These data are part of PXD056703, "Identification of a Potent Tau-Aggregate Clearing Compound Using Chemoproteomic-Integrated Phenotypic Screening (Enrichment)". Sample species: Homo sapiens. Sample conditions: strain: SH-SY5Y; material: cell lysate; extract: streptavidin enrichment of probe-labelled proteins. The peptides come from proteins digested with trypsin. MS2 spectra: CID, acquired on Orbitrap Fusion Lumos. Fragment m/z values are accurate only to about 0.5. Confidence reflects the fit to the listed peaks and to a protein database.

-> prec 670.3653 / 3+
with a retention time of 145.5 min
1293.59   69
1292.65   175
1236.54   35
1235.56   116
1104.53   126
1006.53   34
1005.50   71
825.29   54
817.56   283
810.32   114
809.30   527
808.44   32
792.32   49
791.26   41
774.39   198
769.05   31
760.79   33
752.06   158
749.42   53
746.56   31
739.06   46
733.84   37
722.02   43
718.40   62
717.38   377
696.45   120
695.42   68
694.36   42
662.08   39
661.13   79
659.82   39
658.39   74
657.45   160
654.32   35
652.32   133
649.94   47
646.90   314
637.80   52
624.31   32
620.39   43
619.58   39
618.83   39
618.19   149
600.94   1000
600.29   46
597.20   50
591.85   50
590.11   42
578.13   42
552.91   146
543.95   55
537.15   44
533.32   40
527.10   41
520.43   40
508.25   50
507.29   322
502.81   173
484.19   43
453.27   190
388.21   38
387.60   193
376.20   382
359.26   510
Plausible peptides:
- EFQQYLPVVMGPLMK[TMT6plex], 99%
Formula: C91[13C]4H150N19[15N]O23S2 | Calculated mass: 2008.0729 Da | Mass error: +0.6 ppm | Species: Homo sapiens
Peak identities:
ion	m/z
y4++	359.26
y1+	376.20
y5++	387.60
y6++	453.27
y7++	502.81
y2+	507.29
y2+ isotope	508.25
b4+	533.32
b9++	552.91
y9++	600.94
b10++	618.19
y3+	620.39
b11-H2O++	637.80
b11++	646.90
y10++	657.45
b12++	695.42
b5+	696.45
y4+	717.38
y4+ isotope	718.40
y11++	739.06
b13++	752.06
y5+	774.39
b6-NH3+	792.32
b6+	809.30
b6+ isotope	810.32
b14++	817.56
b8+	1005.50
b8+ isotope	1006.53
b9+	1104.53
b10+	1235.56
b10+ isotope	1236.54
b11+	1292.65
b11+ isotope	1293.59